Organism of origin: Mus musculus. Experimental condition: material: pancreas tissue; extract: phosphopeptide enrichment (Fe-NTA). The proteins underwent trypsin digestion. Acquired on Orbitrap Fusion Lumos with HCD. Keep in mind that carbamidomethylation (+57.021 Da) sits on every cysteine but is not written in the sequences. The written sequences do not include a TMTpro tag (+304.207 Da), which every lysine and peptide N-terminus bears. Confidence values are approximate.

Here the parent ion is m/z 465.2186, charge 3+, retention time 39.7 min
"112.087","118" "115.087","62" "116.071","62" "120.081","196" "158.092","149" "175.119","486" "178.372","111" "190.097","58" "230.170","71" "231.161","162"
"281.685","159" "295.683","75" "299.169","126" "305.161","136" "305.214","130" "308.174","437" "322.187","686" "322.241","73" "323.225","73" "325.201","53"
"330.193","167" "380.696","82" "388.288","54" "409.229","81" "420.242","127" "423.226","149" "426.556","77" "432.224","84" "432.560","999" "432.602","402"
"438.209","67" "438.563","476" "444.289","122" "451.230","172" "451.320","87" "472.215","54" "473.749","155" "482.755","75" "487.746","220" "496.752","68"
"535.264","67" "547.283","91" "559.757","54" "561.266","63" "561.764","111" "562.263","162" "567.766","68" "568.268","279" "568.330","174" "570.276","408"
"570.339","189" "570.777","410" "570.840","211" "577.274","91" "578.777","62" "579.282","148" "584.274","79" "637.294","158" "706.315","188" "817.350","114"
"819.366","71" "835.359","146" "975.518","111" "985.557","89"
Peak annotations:
112.087,imm R-NH3
120.081,imm F
158.092,y1-NH3
175.119,y1
231.161,b1++
295.683,b2++
305.161,y2-NH3
305.214,cleaved tag
322.187,y2
330.193,b3-H3PO4++
423.226,b5-H3PO4++
432.560,p-H3PO4+++
451.230,y3
472.215,b5++
487.746,b6-H3PO4++
562.263,y4-H2O
637.294,y5
706.315,y6-H3PO4
835.359,y7-H3PO4
Best candidate: RES(ph)GEEFR - 0.99
Mods: phosphorylation on S3
Formula: C49[13C]7H90N15[15N]2O22P
Calculated mass: 1392.6359 Da
Intensity explained: 43%
Cleavages seen: 6 of 7
Protein: Alpha-2-macroglobulin receptor-associated protein (Lrpap1, P55302)
Residues: 51-58
Organism: Mus musculus
Observed mass: 1392.634 Da